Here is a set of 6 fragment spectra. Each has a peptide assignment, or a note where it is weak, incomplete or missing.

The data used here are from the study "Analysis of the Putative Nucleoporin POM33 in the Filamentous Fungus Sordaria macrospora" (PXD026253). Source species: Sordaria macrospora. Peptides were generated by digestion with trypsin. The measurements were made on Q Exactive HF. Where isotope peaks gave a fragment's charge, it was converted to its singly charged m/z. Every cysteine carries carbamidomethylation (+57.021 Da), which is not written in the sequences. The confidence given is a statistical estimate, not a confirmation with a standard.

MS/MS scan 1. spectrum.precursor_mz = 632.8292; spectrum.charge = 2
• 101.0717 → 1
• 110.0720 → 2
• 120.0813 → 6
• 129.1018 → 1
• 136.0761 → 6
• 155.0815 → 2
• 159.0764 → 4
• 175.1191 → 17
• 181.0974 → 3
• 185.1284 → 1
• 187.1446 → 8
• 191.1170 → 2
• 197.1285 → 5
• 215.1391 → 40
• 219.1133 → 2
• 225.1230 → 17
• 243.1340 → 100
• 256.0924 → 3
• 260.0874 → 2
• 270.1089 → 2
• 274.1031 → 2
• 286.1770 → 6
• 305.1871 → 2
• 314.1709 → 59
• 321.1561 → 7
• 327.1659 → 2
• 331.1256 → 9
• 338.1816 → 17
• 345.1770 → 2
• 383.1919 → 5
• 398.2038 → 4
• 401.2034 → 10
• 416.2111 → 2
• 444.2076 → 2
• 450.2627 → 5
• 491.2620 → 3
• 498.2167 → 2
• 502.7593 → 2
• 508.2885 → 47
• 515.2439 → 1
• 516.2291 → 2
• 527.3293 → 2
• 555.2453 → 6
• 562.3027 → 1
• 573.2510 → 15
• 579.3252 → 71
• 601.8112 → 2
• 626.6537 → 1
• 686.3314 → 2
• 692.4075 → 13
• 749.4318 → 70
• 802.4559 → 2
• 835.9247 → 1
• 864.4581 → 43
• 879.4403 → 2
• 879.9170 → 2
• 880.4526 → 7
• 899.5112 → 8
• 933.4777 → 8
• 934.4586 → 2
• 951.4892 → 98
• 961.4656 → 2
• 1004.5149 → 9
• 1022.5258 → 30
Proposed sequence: (fo)-TIASDGIAGLYR (0.85)
Modified residues: formylation on the N-terminus
Formula: C55H89N15O19
Species: Sordaria macrospora
Order not shown by the fragments: T1-I2, G9-L10
Explained peaks: 136.0761 = Y immonium; 159.0764 = int. AS; 175.1191 = y_1; 185.1284 = int. IA; 215.1391 = a_2; 225.1230 = b_2-H2O; 243.1340 = b_2; 256.0924 = int. ASD-H2O; 260.0874 = int. SDG; 274.1031 = int. ASD; 286.1770 = a_3; 314.1709 = b_3; 321.1561 = y_2-NH3; 331.1256 = int. ASDG; 338.1816 = y_2; 383.1919 = b_4-H2O; 401.2034 = b_4; 491.2620 = y_4-NH3; 498.2167 = b_5-H2O; 502.7593 = y_10-H2O++; 508.2885 = y_4; 516.2291 = b_5; 555.2453 = b_6-H2O; 562.3027 = y_5-NH3; 573.2510 = b_6; 579.3252 = y_5; 686.3314 = b_7; 692.4075 = y_6; 749.4318 = y_7; 864.4581 = y_8; 933.4777 = y_9-H2O; 934.4586 = y_9-NH3; 951.4892 = y_9; 1004.5149 = y_10-H2O; 1022.5258 = y_10

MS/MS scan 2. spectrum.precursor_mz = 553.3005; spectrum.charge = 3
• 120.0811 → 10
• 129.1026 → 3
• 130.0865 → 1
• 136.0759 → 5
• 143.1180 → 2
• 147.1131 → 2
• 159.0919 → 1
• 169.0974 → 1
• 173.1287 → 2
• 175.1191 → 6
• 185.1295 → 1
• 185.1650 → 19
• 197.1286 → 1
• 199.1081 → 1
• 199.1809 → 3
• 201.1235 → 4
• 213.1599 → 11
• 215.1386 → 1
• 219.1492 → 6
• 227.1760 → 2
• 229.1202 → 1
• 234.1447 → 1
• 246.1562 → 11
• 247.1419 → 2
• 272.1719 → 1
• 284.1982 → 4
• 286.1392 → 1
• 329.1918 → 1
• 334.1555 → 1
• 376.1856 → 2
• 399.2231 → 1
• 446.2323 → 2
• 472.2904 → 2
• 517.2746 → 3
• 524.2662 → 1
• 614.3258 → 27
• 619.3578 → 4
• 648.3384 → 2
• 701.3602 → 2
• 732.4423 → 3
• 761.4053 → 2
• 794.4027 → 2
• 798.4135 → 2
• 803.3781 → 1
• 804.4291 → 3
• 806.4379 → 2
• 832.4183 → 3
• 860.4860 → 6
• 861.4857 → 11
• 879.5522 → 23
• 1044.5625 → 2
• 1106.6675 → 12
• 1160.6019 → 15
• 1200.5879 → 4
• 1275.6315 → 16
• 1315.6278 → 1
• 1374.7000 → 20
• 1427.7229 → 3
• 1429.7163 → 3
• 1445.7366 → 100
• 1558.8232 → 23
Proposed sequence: not identified

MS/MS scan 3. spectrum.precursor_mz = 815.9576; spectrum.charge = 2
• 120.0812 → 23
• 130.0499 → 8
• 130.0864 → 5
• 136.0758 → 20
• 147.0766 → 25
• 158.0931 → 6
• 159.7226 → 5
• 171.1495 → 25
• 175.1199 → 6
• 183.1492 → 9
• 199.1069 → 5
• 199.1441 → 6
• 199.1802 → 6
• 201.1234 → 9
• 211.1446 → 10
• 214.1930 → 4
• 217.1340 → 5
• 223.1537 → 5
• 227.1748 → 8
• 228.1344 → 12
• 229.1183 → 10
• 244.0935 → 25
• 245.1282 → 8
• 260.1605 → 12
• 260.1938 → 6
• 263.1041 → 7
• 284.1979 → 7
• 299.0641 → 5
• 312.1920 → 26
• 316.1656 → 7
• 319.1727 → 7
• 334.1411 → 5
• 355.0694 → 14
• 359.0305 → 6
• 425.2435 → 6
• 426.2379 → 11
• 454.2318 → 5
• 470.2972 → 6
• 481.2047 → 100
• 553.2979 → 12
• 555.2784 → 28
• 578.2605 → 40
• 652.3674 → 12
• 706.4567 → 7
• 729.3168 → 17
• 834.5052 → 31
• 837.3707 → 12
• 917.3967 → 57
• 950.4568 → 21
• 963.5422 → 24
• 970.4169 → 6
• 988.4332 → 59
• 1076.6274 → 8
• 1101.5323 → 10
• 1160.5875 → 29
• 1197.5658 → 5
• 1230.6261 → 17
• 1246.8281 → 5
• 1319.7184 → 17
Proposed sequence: (fo)-AVINELEGAYGLLIK (0.90)
Modified residues: formylation on the N-terminus
Formula: C75H123N17O23
Species: Sordaria macrospora
Order not shown by the fragments: A1-V2, G8-A9, Y10-L13, I14-K15
Explained peaks: 130.0864 = y_1-NH3; 136.0758 = Y immonium; 199.1069 = b_2; 260.1938 = y_2; 284.1979 = a_3; 312.1920 = b_3; 426.2379 = b_4; 555.2784 = b_5; 706.4567 = y_6; 834.5052 = y_8; 963.5422 = y_9; 1076.6274 = y_10; 1319.7184 = y_12

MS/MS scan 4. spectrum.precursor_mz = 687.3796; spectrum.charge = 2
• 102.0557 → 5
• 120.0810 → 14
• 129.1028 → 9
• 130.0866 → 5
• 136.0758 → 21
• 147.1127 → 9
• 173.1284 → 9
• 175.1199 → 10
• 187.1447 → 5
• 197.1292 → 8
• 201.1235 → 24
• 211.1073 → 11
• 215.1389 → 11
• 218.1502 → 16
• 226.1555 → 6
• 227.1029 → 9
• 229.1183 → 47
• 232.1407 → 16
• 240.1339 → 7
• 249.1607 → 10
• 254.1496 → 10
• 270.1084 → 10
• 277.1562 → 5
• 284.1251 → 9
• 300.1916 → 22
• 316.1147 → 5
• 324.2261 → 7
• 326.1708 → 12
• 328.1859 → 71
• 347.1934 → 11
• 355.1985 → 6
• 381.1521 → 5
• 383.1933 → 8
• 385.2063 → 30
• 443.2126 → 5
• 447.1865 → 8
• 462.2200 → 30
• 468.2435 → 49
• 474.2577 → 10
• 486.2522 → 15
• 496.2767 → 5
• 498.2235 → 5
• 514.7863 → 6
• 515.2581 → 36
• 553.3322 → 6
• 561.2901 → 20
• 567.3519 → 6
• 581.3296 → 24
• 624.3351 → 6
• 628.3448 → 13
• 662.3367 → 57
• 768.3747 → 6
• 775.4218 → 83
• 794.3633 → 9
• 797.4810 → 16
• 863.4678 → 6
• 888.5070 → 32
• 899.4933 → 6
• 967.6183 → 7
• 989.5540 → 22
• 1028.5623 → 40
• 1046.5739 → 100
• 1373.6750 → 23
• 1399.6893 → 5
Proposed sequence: (fo)-SLVGTILTVDEAK (0.85)
Modified residues: formylation on the N-terminus
Formula: C60H104N14O22
Species: Sordaria macrospora
Order not shown by the fragments: S1-L2
Explained peaks: 102.0557 = E immonium; 129.1028 = y_1-H2O; 130.0866 = y_1-NH3; 147.1127 = y_1; 187.1447 = int. TI-CO; 197.1292 = int. TI-H2O; 201.1235 = a_2; 211.1073 = b_2-H2O; 215.1389 = int. TI; 218.1502 = y_2; 229.1183 = b_2; 300.1916 = a_3; 316.1147 = int. DEA; 328.1859 = b_3; 347.1934 = y_3; 385.2063 = b_4; 462.2200 = y_4; 468.2435 = b_5-H2O; 486.2522 = b_5; 514.7863 = y_10-H2O++; 561.2901 = y_5; 581.3296 = b_6-H2O; 662.3367 = y_6; 775.4218 = y_7; 888.5070 = y_8; 989.5540 = y_9; 1028.5623 = y_10-H2O; 1046.5739 = y_10

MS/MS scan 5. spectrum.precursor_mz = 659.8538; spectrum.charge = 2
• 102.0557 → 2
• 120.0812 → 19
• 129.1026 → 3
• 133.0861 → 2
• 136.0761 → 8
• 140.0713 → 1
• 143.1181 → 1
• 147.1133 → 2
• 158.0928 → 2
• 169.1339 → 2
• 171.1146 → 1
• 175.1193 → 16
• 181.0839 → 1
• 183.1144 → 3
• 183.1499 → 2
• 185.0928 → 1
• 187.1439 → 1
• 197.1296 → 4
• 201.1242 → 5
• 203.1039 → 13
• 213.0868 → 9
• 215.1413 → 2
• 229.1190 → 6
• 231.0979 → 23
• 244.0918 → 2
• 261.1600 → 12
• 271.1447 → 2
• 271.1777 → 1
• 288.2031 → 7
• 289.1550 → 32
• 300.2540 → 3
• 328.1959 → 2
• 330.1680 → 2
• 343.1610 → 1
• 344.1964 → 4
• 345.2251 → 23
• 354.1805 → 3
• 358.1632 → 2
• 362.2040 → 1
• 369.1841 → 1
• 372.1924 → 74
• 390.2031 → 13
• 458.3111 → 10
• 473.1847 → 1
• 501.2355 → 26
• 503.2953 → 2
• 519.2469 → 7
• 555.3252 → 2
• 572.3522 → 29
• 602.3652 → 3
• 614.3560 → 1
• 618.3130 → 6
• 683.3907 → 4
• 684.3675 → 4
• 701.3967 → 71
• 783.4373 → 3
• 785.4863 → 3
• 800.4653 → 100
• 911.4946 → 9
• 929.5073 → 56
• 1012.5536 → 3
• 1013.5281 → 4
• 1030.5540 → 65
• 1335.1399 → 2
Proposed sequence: (fo)-FITEVENLGLR (0.85)
Modified residues: formylation on the N-terminus
Formula: C59H95N15O19
Species: Sordaria macrospora
Order not shown by the fragments: F1-I2
Explained peaks: 102.0557 = E immonium; 120.0812 = F immonium; 143.1181 = int. LG-CO; 158.0928 = y_1-NH3; 171.1146 = int. LG; 175.1193 = y_1; 187.1439 = int. IT-CO; 197.1296 = int. IT-H2O; 201.1242 = int. EV-CO; 203.1039 = int. TE-CO; 213.0868 = int. TE-H2O; 215.1413 = int. IT; 229.1190 = int. EV; 231.0979 = int. TE; 244.0918 = int. EN; 261.1600 = a_2; 271.1447 = b_2-H2O; 271.1777 = y_2-NH3; 288.2031 = y_2; 289.1550 = b_2; 328.1959 = y_3-NH3; 330.1680 = int. TEV; 343.1610 = int. VEN; 345.2251 = y_3; 358.1632 = int. EVE; 362.2040 = a_3; 372.1924 = b_3-H2O; 390.2031 = b_3; 458.3111 = y_4; 501.2355 = b_4-H2O; 519.2469 = b_4; 555.3252 = y_5-NH3; 572.3522 = y_5; 618.3130 = b_5; 683.3907 = y_6-H2O; 684.3675 = y_6-NH3; 701.3967 = y_6; 783.4373 = y_7-NH3; 800.4653 = y_7; 911.4946 = y_8-H2O; 929.5073 = y_8; 1012.5536 = y_9-H2O; 1013.5281 = y_9-NH3; 1030.5540 = y_9

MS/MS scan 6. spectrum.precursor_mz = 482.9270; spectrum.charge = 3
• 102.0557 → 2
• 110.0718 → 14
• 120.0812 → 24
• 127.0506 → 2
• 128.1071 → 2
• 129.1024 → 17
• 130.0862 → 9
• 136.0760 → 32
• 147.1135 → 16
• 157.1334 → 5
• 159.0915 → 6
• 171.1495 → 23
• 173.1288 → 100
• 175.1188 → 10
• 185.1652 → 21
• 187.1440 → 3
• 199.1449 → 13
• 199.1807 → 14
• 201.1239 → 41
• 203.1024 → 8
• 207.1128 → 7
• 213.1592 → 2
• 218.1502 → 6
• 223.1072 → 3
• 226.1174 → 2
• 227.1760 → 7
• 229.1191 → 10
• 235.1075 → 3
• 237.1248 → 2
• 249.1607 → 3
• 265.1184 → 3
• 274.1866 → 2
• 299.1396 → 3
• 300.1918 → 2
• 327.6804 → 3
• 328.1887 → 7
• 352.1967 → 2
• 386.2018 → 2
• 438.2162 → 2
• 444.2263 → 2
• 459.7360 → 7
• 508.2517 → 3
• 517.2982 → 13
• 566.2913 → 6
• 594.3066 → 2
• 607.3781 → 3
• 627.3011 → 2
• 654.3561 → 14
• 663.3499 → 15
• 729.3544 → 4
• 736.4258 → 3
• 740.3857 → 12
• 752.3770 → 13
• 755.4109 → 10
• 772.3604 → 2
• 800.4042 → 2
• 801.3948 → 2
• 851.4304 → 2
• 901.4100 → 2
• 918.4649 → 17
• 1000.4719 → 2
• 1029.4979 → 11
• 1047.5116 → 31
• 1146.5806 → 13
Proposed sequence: SLVVEYTHGELAK with an M+1 precursor (0.99)
Modified residues: none
Formula: C65H104N16O21
Species: Sordaria macrospora
Order not shown by the fragments: S1-L2, G9-L11
Explained peaks: 102.0557 = E immonium; 110.0718 = H immonium; 129.1024 = y_1-H2O; 130.0862 = y_1-NH3; 136.0760 = Y immonium; 147.1135 = y_1; 171.1495 = int. VV-CO; 173.1288 = a_2; 185.1652 = int. LV-CO; 199.1449 = int. VV; 201.1239 = b_2; 213.1592 = int. LV; 218.1502 = y_2; 229.1191 = int. VE; 237.1248 = int. YT-CO; 265.1184 = int. YT; 300.1918 = b_3; 327.6804 = y_6++; 328.1887 = int. VVE; 459.7360 = y_8++; 517.2982 = y_5; 654.3561 = y_6; 755.4109 = y_7; 918.4649 = y_8; 1029.4979 = y_9-H2O; 1047.5116 = y_9; 1146.5806 = y_10